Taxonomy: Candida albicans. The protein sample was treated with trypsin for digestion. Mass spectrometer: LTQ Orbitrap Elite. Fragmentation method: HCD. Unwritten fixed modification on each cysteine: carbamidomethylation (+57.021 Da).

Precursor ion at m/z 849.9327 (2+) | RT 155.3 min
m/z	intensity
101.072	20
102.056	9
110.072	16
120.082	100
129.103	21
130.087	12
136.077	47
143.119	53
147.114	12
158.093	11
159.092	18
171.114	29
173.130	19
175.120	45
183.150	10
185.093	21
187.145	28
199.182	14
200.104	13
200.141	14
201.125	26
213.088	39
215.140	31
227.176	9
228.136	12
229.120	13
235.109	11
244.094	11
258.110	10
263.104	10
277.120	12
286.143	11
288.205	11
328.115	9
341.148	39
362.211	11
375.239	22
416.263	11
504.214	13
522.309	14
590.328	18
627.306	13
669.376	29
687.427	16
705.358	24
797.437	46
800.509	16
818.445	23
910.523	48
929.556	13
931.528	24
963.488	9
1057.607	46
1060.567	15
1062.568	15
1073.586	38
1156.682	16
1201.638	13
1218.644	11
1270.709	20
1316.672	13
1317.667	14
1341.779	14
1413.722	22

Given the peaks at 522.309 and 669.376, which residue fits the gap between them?
The gap is 147.067, which matches phenylalanine (F), residue mass 147.068.

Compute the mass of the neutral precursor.
The value is 1697.851 Da, the product of (m/z − 1.00728) and 2.

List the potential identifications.
GIDPDQYIQFFSLR
Estimated confidence: near certain

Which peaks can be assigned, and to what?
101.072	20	imm. Q
102.056	9	?
110.072	16	?
120.082	100	imm. F
129.103	21	?
130.087	12	?
136.077	47	imm. Y
143.119	53	a2
147.114	12	?
158.093	11	y1-NH3
159.092	18	?
171.114	29	b2
173.130	19	int(SL-CO)
175.120	45	y1
183.150	10	?
185.093	21	int(DP-CO)
187.145	28	?
199.182	14	?
200.104	13	?
200.141	14	?
201.125	26	int(SL)
213.088	39	int(DP)
215.140	31	?
227.176	9	?
228.136	12	?
229.120	13	int(ID)
235.109	11	int(FS)
244.094	11	int(DQ)
258.110	10	?
263.104	10	?
277.120	12	?
286.143	11	b3
288.205	11	y2
328.115	9	int(DPD)
341.148	39	int(PDQ)
362.211	11	?
375.239	22	y3
416.263	11	?
504.214	13	int(PDQY)
522.309	14	y4
590.328	18	?
627.306	13	?
669.376	29	y5
687.427	16	?
705.358	24	?
797.437	46	y6
800.509	16	?
818.445	23	?
910.523	48	y7
929.556	13	?
931.528	24	?
963.488	9	?
1057.607	46	?
1060.567	15	?
1062.568	15	?
1073.586	38	y8
1156.682	16	?
1201.638	13	y9
1218.644	11	?
1270.709	20	?
1316.672	13	y10
1317.667	14	y10 M+1
1341.779	14	?
1413.722	22	y11

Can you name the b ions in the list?
b2 and b3.

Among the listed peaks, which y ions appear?
y1, y2, y3, y4, y5, y6, y7, y8, y9, y10 and y11.

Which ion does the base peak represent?
It is imm. F at m/z 120.082: the immonium ion of phenylalanine.